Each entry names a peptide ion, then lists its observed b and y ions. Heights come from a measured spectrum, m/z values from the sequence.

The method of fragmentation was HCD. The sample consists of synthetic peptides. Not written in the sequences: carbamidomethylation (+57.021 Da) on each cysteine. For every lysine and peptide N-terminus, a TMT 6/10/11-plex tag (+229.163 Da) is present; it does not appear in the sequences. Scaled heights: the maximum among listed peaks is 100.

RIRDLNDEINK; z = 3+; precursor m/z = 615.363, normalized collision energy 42
193.639 2% b1^2
328.232 26% b3^2
376.276 49% y1
385.745 27% b4^2
386.271 15% b1
442.287 9% b5^2
490.319 87% y2
499.309 22% b6^2
556.822 100% b7^2
603.403 38% y3
621.344 24% b8^2
655.456 3% b3
677.886 3% b9^2
729.909 5% y10^2
732.445 52% y4
734.907 11% b10^2
770.483 5% b4
847.472 9% y5
961.515 3% y6
1074.599 11% y7
1112.637 5% b7
1189.626 3% y8

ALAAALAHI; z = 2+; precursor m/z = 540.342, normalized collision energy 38
269.161 60% y2
301.207 9% b1
340.198 10% y3
414.291 11% b2
453.282 2% y4
474.795 6% b8^2
485.328 19% b3
556.366 41% b4
627.403 100% b5
740.487 67% b6
811.524 58% b7

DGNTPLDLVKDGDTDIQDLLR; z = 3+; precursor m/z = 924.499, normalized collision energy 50
175.119 100% y1
288.203 14% y2
345.197 54% b1
401.287 66% y3
402.219 30% b2
516.262 69% b3
617.309 44% b4
644.373 4% y5
714.362 2% b5
757.457 37% y6
827.446 6% b6
872.484 4% y7
942.473 31% b7
973.531 10% y8
1055.557 4% b8
1145.580 7% y10
1154.625 1% b9
1260.607 1% y11